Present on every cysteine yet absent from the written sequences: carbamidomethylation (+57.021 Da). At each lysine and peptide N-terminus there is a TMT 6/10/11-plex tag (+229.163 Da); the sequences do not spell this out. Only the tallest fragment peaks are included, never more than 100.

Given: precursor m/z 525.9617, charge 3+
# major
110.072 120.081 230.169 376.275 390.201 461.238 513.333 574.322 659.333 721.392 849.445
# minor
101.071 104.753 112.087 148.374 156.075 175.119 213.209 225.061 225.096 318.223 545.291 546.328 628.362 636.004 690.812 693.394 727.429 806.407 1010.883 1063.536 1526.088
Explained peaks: 101.071: Q immonium | 110.072: H immonium | 120.081: F immonium | 230.169: tag ion | 376.275: y1 | 390.201: b1 | 461.238: b2 | 513.333: y2 | 546.328: a3 | 574.322: b3 | 628.362: y3 | 693.394: a4 | 721.392: b4 | 727.429: y4 | 849.445: b5 | 1063.536: b7
Call: CALFQVDHK, 0.99
Share of listed intensity explained: 87%
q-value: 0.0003
From protein: cAMP and cAMP-inhibited cGMP 3',5'-cyclic phosphodiesterase 10A (PDE10A, Q9Y233)
Protein positions: 563-571
Protein's organism: Homo sapiens
Neutral mass: 1574.863 Da

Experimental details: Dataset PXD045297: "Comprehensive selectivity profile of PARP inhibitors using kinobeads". The analysed material came from Homo sapiens. Sample conditions: material: lysate mix of HEK293, K-562, HepG2 cells and placenta; method: kinobeads pull-down, TMT labelled. The proteins had been digested by trypsin.